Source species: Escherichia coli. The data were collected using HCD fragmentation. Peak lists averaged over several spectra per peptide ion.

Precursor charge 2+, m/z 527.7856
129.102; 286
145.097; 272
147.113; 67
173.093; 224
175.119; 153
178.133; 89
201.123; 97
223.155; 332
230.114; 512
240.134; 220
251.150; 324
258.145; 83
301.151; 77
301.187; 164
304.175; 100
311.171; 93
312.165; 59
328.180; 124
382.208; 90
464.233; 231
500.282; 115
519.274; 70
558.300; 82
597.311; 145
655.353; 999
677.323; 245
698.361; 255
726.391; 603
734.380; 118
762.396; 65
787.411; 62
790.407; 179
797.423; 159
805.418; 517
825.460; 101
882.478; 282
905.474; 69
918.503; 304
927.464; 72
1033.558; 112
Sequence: TAGVAPASQPR
Assignment confidence: 99%
Modifications: none; Explained intensity: 35%; Bonds covered: 6 of 10; Protein: Peptidoglycan D,D-transpeptidase FtsI (ftsI, P0AD68); Protein's organism: Escherichia coli
Explained peaks: 145.097 = a2, 173.093 = b2, 175.119 = y1, 230.114 = b3, 240.134 = internal APA, 311.171 = b4-H2O, 328.180 = y6²⁺, 382.208 = b5-H2O, 519.274 = precursor-NH3²⁺, 558.300 = y5, 726.391 = y7, 825.460 = y8, 882.478 = y9